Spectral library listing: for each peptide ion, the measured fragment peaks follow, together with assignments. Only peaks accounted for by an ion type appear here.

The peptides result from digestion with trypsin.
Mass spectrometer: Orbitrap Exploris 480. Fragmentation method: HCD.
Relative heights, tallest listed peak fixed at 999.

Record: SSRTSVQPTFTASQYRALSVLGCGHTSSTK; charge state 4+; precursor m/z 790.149
120.081 228 imm. F
129.102 35 y1-H2O
130.086 39 y1-NH3
147.113 55 y1
171.113 110 int. LG
181.097 91 int. PT-H2O
199.107 100 int. PT
300.659 39 b6-H2O 2+
309.663 53 b6 2+
335.193 30 y3
364.687 51 b7-H2O 2+
365.184 33 b7-NH3 2+
373.693 150 b7 2+
422.222 135 y4
439.194 109 y9 2+
463.738 84 b9-H2O 2+
472.743 88 b9 2+
495.736 114 y10 2+
519.251 89 b5
523.272 164 y5
537.273 59 b10-H2O 2+
587.796 39 b11-H2O 2+
588.295 43 b11-H2O 2+ 13C
590.325 88 a6
596.799 48 b11 2+
618.320 456 b6
660.334 62 y6
717.352 85 y7
718.385 85 a7
746.379 999 b7
785.646 32 p-H2O 4+
785.894 134 p-NH3 4+
786.144 105 p-NH3 4+ 13C
804.738 52 y23 3+
805.072 109 y23 3+ 13C
820.360 74 y8
840.433 57 y16 2+
859.364 51 y9-H2O
877.382 533 y9
904.458 46 y17 2+
904.964 67 y17 2+ 13C
926.464 85 b9-H2O
934.968 39 b17 2+
939.468 42 y18-NH3 2+
944.479 116 b9
947.976 237 y18 2+
972.460 33 y10-H2O
974.488 29 y19-H2O 2+
974.985 44 y19-NH3 2+
983.493 258 y19 2+
990.467 196 y10
1025.014 32 y20-H2O 2+
1025.510 58 y20-NH3 2+
1026.016 149 b19-H2O 2+
1034.018 359 y20 2+
1075.559 31 b20-H2O 2+
1076.047 48 b20-NH3 2+
1084.557 210 b20 2+
1085.059 333 b20 2+ 13C
1089.527 44 y11
1091.547 66 b10
1098.549 43 y21-H2O 2+
1107.551 352 y21 2+
1141.100 41 b21 2+
1158.074 124 y22 2+
1176.566 60 y12
1197.601 57 y23-H2O 2+
1198.098 124 y23-NH3 2+
1206.601 265 y23 2+
1249.631 33 b24 2+
1250.128 61 b24 2+ 13C
Certainty: very strong, 99%